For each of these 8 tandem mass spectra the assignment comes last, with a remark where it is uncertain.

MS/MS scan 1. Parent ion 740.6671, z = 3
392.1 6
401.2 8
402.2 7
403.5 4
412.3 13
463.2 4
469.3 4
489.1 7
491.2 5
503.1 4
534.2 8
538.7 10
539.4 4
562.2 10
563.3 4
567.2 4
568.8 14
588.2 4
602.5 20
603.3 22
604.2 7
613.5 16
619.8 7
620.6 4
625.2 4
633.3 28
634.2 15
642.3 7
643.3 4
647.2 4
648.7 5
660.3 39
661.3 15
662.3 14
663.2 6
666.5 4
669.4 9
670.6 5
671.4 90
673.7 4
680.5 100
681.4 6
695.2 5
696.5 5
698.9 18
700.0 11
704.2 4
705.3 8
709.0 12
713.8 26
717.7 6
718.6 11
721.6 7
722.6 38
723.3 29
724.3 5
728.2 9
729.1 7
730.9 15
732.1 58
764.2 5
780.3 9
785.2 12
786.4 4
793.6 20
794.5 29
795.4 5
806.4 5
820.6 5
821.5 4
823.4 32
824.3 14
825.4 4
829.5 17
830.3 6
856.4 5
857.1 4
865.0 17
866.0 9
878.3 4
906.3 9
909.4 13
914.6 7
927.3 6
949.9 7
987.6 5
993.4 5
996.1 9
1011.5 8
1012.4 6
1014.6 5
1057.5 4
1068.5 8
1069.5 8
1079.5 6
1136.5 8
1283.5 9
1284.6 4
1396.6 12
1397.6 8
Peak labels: 603.3: y5, 660.3: y6 +G, 823.4: y7 +Y, 412.3: y7++, 713.8: y13++, 829.5: y15++ +AC[+57.0215], 865.0: y16++ +A, 914.6: y17++ +V, 996.1: y18++ +Y, 392.1: b3 +VEY, 491.2: b4 +V, 562.2: b5 +A, 633.3: b6 +A, 1283.5: b12, 1396.6: b13 +L, 698.9: b13++, 780.3: b14++ +Y, 909.4: b17++ +GNS, 806.4: y7-NH3, 563.3: b5 M+1, 604.2: y5 M+1, 634.2: b6 M+1, 661.3: y6 M+1, 824.3: y7 M+1, 1284.6: b12 M+1, 1397.6: b13 M+1
Peptide candidates:
1. VEYVAAC[+57.0215]C[+57.0215]SGEGLYGNSVQR as its M+1 isotope - very strong

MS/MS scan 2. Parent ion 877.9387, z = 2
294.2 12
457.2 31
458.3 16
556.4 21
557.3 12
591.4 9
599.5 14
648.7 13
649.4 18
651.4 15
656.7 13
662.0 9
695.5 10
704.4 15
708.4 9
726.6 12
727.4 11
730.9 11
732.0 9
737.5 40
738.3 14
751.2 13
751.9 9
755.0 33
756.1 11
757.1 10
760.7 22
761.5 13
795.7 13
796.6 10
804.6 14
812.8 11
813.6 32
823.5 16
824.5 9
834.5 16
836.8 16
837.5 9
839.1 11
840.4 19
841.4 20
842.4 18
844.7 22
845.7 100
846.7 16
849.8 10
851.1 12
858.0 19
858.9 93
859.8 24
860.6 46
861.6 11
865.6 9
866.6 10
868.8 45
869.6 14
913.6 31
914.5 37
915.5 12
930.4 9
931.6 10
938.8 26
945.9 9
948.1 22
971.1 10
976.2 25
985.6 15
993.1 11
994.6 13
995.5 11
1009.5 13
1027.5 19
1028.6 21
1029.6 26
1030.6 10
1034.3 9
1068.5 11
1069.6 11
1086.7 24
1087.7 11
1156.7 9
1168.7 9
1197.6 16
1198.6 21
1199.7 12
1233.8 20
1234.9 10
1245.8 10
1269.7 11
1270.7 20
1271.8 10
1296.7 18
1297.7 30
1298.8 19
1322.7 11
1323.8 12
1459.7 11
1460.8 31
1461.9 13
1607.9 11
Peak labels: 294.2: y2 +FK, 457.2: y3 +Y, 556.4: y4 +V, 913.6: y7 +PME, 1028.6: y8 +N[+0.9840], 1156.7: y9 +Q, 1270.7: y10 +N, 813.6: y13++ +VQQ, 726.6: b6, 1198.6: b10, 1297.7: b11 +V, 1460.8: b12 +Y, 1607.9: b13 +F, 755.0: y12-H2O++, 708.4: b6-H2O, 823.5: b7-H2O, 868.8: prec-H2O++, 1199.7: b10 M+1, 1271.8: y10 M+1, 1298.8: b11 M+1, 1461.9: b12 M+1
Peptide candidates:
1. KVQQNQN[+0.9840]PMEVYFK as its M+1 isotope - very weak
2. KVQQN[+0.9840]QNPMEVYFK as its M+1 isotope - very weak
3. KVQQNQ[+0.9840]NPMEVYFK as its M+1 isotope - very weak
4. KVQ[+0.9840]QNQNPMEVYFK as its M+1 isotope - very weak

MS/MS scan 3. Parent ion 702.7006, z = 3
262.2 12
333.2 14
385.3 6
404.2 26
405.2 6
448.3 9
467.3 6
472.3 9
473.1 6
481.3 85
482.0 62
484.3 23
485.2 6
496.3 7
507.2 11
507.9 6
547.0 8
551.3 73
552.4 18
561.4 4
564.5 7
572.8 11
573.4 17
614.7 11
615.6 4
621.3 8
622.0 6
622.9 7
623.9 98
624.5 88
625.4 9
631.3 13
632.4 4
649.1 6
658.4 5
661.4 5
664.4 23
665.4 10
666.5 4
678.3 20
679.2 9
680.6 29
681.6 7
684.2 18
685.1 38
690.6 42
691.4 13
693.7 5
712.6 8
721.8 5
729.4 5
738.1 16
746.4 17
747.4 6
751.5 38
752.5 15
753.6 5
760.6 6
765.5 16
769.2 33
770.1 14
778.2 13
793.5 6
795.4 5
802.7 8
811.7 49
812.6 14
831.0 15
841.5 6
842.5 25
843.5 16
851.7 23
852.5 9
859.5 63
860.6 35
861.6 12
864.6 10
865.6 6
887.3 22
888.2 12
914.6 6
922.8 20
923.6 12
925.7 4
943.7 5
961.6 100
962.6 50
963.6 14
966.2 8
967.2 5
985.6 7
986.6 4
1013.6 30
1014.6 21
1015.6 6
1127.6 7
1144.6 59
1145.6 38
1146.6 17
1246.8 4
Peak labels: 262.2: y2 +SR, 333.2: y3 +A, 404.2: y4 +A, 551.3: y5 +F, 664.4: y6 +L, 751.5: y7 +S, 864.6: y8 +L, 961.6: y9 +P, 481.3: y9++, 547.0: y10++ +M, 1246.8: y12 +PG, 623.9: y12++, 680.6: y13++ +L, 738.1: y14++ +D, 811.7: y15++ +F, 385.3: b4, 484.3: b5 +V, 631.3: b6 +F, 746.4: b7 +D, 859.5: b8 +L, 1013.6: b10 +PG, 1144.6: b11 +M, 572.8: b11++, 621.3: b12++ +P, 778.2: b15++ +LSL, 851.7: b16++ +F, 887.3: b17++ +A, 922.8: b18++ +A, 966.2: b19++ +S, 943.7: y9-H2O, 467.3: b5-NH3, 841.5: b8-H2O, 1127.6: b11-NH3, 712.6: b14-H2O++, 769.2: b15-H2O++, 842.5: b8-NH3 or b16-H2O++, 405.2: y4 M+1, 485.2: b5 M+1, 552.4: y5 M+1, 632.4: b6 M+1, 665.4: y6 M+1, 747.4: b7 M+1, 752.5: y7 M+1, 860.6: b8 M+1, 865.6: y8 M+1, 962.6: y9 M+1, 1014.6: b10 M+1, 1145.6: b11 M+1
Peptide candidates:
1. AANQVFDLPGMPLSLFAASR as its M+1 isotope - very strong

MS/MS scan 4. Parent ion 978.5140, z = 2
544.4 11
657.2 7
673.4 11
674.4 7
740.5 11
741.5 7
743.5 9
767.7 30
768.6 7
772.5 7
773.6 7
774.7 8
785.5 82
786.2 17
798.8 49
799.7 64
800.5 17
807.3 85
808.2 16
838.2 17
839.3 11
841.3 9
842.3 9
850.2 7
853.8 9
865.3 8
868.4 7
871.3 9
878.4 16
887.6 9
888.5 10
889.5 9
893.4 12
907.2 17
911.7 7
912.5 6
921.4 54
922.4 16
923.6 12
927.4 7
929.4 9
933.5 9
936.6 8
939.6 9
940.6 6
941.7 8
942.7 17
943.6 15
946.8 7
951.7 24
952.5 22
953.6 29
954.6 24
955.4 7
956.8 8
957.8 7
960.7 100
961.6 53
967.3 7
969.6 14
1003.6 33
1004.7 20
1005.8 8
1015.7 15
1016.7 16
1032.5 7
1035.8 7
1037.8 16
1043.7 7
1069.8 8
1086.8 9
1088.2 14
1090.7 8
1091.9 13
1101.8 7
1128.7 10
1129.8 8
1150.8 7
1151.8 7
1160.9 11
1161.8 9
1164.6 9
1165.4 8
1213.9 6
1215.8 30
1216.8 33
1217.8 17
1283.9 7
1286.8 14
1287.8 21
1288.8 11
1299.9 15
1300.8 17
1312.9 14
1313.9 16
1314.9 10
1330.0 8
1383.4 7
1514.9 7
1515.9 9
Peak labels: 544.4: y6, 673.4: y7 +E, 772.5: y8 +V, 887.6: y9 +D, 1015.7: y10 +Q, 1128.7: y11 +L, 1215.8: y12 +S, 1286.8: y13 +A, 1514.9: y15 +DL, 807.3: y16++ +V, 740.5: b9, 1129.8: y11 M+1
Peptide candidates:
1. VAGGGVDLASLQDVEAAGIGR as its M+1 isotope - strong

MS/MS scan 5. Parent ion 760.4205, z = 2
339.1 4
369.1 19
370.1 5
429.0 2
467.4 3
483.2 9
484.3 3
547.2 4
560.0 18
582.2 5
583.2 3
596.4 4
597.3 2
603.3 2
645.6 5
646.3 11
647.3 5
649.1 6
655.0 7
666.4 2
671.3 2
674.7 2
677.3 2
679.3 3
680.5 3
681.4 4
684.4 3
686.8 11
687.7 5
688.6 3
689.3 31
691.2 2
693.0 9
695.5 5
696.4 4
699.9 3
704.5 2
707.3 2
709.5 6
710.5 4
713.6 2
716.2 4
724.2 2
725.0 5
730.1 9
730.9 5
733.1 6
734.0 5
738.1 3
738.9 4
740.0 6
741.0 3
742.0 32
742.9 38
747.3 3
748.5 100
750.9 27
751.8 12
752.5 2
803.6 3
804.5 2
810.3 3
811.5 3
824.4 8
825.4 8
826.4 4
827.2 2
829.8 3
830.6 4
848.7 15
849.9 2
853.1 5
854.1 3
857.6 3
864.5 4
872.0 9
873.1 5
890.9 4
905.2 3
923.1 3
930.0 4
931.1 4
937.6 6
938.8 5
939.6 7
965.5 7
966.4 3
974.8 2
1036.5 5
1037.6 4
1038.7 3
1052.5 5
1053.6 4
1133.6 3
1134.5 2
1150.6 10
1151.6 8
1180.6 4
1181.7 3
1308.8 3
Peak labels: 369.1: y3 +PPR, 483.2: y4 +N, 596.4: y5 +L, 709.5: y6 +L, 824.4: y7 +D, 937.6: y8 +I, 1052.5: y9 +D, 1180.6: y10 +Q, 582.2: b5, 810.3: b7 +ID, 1036.5: b9 +LL, 1150.6: b10 +N, 677.3: b6-H2O, 1133.6: b10-NH3, 646.3: y11-H2O++ or y11-NH3++, 750.9: prec-H2O++, 370.1: y3 M+1, 484.3: y4 M+1, 938.8: y8 M+1, 1037.6: b9 M+1, 1053.6: y9 M+1, 1134.5: b10-NH3 M+1, 1151.6: b10 M+1, 1181.7: y10 M+1
Peptide candidates:
1. PLQQDIDLLNPPR as its M+1 isotope - very strong

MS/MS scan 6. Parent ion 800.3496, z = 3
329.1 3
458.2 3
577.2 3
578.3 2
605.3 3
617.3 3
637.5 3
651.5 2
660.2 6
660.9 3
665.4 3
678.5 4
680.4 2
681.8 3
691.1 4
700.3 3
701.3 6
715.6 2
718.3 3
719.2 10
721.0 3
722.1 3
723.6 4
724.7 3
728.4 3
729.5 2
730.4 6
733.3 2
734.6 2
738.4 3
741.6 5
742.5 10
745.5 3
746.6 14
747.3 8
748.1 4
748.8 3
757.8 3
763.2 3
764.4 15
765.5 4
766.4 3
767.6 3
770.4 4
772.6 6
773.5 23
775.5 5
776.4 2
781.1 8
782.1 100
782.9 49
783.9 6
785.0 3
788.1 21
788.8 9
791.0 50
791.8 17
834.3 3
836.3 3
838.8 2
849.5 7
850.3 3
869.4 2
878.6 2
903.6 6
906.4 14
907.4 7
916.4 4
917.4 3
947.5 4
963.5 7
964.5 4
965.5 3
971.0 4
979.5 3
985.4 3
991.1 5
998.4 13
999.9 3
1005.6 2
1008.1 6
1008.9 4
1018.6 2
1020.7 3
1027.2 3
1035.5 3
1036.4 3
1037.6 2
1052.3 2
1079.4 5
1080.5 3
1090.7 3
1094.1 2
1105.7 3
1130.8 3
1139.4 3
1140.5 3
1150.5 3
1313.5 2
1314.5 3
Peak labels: 329.1: y3 +GPR, 458.2: y4 +E, 605.3: y5 +F, 906.4: y8 +GDE, 701.3: b6, 788.1: b7 +S, 916.4: b9 +GA, 1079.4: b10 +Y, 1150.5: b11 +A, 746.6: b14++ +DNL, 907.4: y8 M+1, 917.4: b9 M+1, 1080.5: b10 M+1
Peptide candidates:
1. GYYGPYSGAYADNLGDEFEGPR as its M+1 isotope - strong

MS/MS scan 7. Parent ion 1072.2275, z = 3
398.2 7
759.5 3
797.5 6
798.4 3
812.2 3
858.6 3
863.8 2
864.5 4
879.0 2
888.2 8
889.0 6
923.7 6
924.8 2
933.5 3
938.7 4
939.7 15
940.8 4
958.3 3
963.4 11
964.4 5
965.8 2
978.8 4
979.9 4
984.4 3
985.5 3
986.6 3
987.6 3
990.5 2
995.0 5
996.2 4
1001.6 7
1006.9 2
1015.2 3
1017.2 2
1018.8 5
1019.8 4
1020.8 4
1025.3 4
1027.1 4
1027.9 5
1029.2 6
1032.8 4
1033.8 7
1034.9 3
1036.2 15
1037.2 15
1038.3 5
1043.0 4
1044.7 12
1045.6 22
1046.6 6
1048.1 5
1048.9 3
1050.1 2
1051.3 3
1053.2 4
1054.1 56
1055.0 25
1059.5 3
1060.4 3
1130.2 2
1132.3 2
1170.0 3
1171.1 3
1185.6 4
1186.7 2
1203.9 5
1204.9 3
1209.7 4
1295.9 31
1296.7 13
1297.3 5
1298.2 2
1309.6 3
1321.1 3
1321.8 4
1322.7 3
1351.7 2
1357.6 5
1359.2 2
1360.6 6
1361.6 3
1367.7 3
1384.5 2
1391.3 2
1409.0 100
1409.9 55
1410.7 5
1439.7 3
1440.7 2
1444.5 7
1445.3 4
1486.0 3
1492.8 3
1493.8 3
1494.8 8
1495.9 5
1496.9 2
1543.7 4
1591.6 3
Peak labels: 797.5: y7, 1185.6: y10 +FQI, 1494.8: y13 +PLV, 1295.9: y23++, 1409.0: y25++ +PE, 939.7: y25+++, 963.4: y26+++ +A, 398.2: b4, 1591.6: b15, 888.2: b9-NH3, 798.4: y7 M+1, 1186.7: y10 M+1, 1495.9: y13 M+1
Peptide candidates:
1. DPNAPEPSPEAEEEVKPLVFQIPELAVLR as its M+1 isotope - very strong

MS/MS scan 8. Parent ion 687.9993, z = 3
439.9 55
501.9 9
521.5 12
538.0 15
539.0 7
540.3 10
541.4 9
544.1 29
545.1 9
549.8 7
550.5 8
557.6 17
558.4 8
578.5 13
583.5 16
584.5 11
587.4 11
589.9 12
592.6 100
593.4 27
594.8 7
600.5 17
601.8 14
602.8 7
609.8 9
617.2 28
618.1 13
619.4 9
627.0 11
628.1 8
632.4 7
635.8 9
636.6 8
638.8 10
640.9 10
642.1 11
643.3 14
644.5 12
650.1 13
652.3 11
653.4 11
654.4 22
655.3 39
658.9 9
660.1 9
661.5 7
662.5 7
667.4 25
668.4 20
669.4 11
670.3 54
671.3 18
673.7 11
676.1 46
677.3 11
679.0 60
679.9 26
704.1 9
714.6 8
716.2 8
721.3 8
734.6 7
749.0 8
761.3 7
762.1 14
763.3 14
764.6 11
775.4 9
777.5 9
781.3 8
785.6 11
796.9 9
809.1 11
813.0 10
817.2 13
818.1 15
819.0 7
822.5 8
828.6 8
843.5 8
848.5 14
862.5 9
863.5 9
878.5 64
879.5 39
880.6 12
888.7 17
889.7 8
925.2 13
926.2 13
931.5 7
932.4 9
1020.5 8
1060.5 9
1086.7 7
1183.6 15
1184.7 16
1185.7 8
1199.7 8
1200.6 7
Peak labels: 540.3: y4, 781.3: y6 +IQ, 878.5: y7 +P, 439.9: y7++, 521.5: y8++ +Y, 549.8: y9++ +G, 1199.7: y10 +T, 600.5: y10++, 650.1: y11++ +V, 862.5: b7, 1020.5: b9 +TG, 1183.6: b10 +Y, 592.6: b10++, 640.9: b11++ or y11-H2O++, 879.5: y7 M+1, 1200.6: y10 M+1
Peptide candidates:
1. KYDPC[+57.0215]VVTGYPIQSYDR as its M+1 isotope - very strong

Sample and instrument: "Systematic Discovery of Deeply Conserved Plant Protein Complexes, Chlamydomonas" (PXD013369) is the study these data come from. Sample species: Chlamydomonas reinhardtii. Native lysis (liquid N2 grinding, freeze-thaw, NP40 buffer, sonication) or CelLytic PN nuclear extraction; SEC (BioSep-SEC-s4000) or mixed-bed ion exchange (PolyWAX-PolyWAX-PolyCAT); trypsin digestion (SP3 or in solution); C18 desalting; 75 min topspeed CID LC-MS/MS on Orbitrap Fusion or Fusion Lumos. Cleaved with trypsin. Fragments were measured at unit resolution, so match them within 0.5 m/z.